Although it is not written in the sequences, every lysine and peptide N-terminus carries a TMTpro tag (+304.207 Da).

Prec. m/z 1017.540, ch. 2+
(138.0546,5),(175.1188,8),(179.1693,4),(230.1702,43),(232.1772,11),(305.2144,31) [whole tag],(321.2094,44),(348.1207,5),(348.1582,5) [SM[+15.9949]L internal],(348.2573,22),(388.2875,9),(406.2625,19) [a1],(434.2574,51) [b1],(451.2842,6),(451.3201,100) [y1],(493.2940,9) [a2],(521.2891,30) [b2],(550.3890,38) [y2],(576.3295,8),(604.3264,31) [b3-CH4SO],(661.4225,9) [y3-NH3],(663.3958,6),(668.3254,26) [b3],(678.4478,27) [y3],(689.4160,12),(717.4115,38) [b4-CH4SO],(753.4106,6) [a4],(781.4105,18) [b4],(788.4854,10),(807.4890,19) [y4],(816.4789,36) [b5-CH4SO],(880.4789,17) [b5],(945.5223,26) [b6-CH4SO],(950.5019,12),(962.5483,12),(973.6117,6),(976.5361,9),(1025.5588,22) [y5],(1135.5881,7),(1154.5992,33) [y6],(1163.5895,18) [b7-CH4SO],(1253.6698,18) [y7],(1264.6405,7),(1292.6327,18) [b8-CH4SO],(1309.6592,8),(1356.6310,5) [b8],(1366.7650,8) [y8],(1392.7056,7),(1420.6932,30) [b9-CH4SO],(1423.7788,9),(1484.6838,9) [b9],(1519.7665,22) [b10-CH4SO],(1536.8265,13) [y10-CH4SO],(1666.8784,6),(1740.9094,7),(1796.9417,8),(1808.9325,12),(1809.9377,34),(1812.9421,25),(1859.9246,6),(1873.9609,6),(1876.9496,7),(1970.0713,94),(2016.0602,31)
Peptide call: ESM[+15.9949]LVEW[+31.9898]EQVK
Probability: 90%
Mods: oxidation on M3 and dioxidation on W7
Theoretical neutral mass: 2033.0636 Da
Bonds covered: 10 of 10
Protein's organism: Mus musculus
Observed mass: 2033.065 Da
Residues whose order the peaks leave open: none

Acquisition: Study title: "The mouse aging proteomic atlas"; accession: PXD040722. Species sampled: Mus musculus. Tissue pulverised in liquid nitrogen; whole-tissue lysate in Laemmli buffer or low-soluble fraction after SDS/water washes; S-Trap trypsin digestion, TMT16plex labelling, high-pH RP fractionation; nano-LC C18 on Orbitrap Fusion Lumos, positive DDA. Digest: trypsin. These spectra were measured on Orbitrap Fusion Lumos.